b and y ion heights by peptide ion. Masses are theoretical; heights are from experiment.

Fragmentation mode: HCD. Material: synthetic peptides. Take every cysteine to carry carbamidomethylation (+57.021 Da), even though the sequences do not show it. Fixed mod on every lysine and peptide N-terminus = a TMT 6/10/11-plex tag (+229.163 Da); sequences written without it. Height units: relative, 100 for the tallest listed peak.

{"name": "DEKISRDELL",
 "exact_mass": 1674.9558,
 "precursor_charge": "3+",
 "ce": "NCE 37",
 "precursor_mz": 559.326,
 "mz_array": [132.102,245.186,345.197,416.252,472.794,474.240,516.310,594.361,601.869,666.390,716.396,732.389,772.938,845.473],
 "intensity_array": [42,21,62,44,85,21,42,6,31,100,15,17,8,12],
 "assignment": ["y1","y2","b1","b3++","b4++","b2","b5++","b6++","y8++","y9++","b8++","y6","b9++","y7"]}

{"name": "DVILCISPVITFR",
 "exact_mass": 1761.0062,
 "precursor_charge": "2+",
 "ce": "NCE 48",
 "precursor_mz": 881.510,
 "mz_array": [175.119,322.187,345.197,423.235,444.266,536.319,557.350,670.434,732.440,819.472,830.464,932.556,943.548,1030.580,1092.587,1205.671],
 "intensity_array": [22,6,100,4,45,2,29,19,4,2,8,1,1,2,2,1],
 "assignment": ["y1","y2","b1","y3","b2","y4","b3","b4","y6","y7","b5","y8","b6","b7","y9","y10"]}

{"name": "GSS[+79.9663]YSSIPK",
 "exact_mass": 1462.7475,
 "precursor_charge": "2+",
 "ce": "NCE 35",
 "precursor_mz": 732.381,
 "mz_array": [287.192,374.224,376.276,473.328,541.222,586.413,673.445,760.477,923.540,991.434],
 "intensity_array": [7,6,8,100,2,5,5,6,6,1],
 "assignment": ["b1","b2","y1","y2","b3","y3","y4","y5","y6","b7"]}

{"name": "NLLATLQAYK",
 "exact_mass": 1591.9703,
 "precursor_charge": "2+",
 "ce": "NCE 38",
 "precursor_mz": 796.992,
 "mz_array": [344.213,376.276,457.297,539.339,570.381,610.376,641.418,738.435,742.466,851.519,855.550,952.567,983.609,1023.604,1054.646,1136.688,1217.709,1249.772],
 "intensity_array": [100,63,92,42,71,37,43,28,32,17,13,20,15,22,9,13,3,5],
 "assignment": ["b1","y1","b2","y2","b3","y3","b4","y4","b5","y5","b6","y6","b7","y7","b8","y8","b9","y9"]}

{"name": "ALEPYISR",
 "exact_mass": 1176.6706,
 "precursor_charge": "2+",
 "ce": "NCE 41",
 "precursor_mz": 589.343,
 "mz_array": [175.119,262.151,301.207,375.235,414.291,538.298,543.334,635.351,640.387,764.394,803.450,877.478,916.534],
 "intensity_array": [47,9,39,5,33,3,100,75,18,5,39,10,4],
 "assignment": ["y1","y2","b1","y3","b2","y4","b3","y5","b4","y6","b5","y7","b6"]}

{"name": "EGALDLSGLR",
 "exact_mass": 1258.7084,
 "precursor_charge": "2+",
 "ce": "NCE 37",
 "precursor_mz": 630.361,
 "mz_array": [175.119,288.203,345.224,359.213,416.234,432.257,487.271,545.341,600.355,660.367,715.382,773.452,828.466,844.489,901.510,915.498,972.520],
 "intensity_array": [47,3,4,22,11,6,24,96,17,7,100,5,14,4,26,11,23],
 "assignment": ["y1","y2","y3","b1","b2","y4","b3","y5","b4","y6","b5","y7","b6","y8","y9","b7","b8"]}

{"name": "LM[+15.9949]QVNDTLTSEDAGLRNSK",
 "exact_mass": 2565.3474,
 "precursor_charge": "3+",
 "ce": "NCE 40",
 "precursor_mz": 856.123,
 "mz_array": [343.254,367.230,376.276,423.772,452.282,463.308,487.801,490.290,545.314,577.351,609.836,618.348,703.875,717.417,733.452,760.418,810.941,831.460,868.455,925.476,946.487,974.594,975.010,1039.040,1047.534,1089.621,1160.618,1218.664,1305.696,1406.744,1519.828,1620.875,1849.945],
 "intensity_array": [42,2,28,1,6,19,100,8,12,25,4,12,9,8,2,8,28,3,5,11,8,28,8,5,4,8,3,5,10,11,4,6,3],
 "assignment": ["b1","y4++","y1","y5++","y6++","y2","y7++","b2","y8++","y3","y9++","b3","y11++","b4","y4","y12++","y13++","b5","y14++","y15++","b6","y7","y16++","y17++","b7","y8","b8","y9","y10","y11","y12","y13","y15"]}